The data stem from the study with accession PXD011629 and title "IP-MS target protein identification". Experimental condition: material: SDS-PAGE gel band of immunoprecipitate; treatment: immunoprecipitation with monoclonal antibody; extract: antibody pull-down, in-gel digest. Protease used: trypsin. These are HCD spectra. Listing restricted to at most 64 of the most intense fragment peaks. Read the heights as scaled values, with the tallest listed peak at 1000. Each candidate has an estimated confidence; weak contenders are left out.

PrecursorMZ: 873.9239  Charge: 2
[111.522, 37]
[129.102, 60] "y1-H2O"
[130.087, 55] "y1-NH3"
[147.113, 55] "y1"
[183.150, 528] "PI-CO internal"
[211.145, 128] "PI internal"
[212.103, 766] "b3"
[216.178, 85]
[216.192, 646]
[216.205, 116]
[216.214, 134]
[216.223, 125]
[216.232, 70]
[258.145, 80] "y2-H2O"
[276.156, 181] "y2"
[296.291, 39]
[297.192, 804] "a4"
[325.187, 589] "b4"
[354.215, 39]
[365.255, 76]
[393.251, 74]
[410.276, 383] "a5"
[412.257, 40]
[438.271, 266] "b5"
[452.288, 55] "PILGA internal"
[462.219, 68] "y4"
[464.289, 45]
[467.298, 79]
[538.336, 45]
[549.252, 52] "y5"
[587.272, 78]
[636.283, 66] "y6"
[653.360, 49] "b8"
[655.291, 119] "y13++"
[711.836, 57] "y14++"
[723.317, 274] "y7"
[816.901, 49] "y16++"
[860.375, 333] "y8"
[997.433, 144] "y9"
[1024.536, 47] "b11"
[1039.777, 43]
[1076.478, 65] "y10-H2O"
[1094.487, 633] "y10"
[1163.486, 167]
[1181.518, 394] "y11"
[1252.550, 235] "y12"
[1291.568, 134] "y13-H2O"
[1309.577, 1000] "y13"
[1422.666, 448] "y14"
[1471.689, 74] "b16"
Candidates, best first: {"GGPILGASPHHSSSGEEK": "high"}
PTMs: none
Calculated mass: 1745.8333 Da
Matched intensity: 81%
Backbone bonds with an ion: 15 of 17
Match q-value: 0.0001
Protein match: Rab11 family-interacting protein 5 (RAB11FIP5, Q9BXF6)
Protein positions: 487-504
Organism: Homo sapiens
Order not shown by the fragments: G15-E16